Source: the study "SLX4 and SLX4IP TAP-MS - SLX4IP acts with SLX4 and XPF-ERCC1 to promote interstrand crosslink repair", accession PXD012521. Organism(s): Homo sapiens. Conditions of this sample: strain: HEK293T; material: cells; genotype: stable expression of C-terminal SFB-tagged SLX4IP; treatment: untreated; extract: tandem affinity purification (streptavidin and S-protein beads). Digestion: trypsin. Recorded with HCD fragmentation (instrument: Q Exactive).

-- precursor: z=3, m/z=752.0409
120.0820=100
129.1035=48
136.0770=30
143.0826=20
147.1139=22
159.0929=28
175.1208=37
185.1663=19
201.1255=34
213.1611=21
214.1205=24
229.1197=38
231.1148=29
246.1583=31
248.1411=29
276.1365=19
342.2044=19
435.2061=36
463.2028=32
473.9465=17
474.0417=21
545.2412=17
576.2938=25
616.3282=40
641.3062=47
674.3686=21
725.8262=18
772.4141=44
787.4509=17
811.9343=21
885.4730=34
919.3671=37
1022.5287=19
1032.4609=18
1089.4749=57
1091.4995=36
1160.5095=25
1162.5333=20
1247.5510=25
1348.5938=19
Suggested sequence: QFGFIVLTTSAGIM[Dioxidation]DHEEAR
Assignment confidence: good
Other candidates: none
Modifications: dioxidation on M14 | Elemental formula: C98H152N26O33S | Calculated mass: 2253.0736 Da | Precursor mass error: +12.1 ppm | Matched intensity: 50% | Bond coverage: 10 of 19 | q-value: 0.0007 | Protein's organism: Homo sapiens | Measured neutral mass: 2253.101 Da | Order taken from the database: Q1-F2, G3-T8, M14-D15, H16-E18
Assigned peaks: 175.1208: y(1), 246.1583: y(2), 641.3062: y(5), 919.3671: y(7), 1032.4609: y(8), 1089.4749: y(9), 545.2412: y(9)++, 1160.5095: y(10), 1247.5510: y(11), 1348.5938: y(12), 276.1365: b(2), 463.2028: b(4)-NH3, 576.2938: b(5)-NH3, 674.3686: b(6)-H2O, 787.4509: b(7)-H2O, 248.1411: a(2), 185.1663: internal-IV-CO, 213.1611: internal-IV, 120.0820: imm F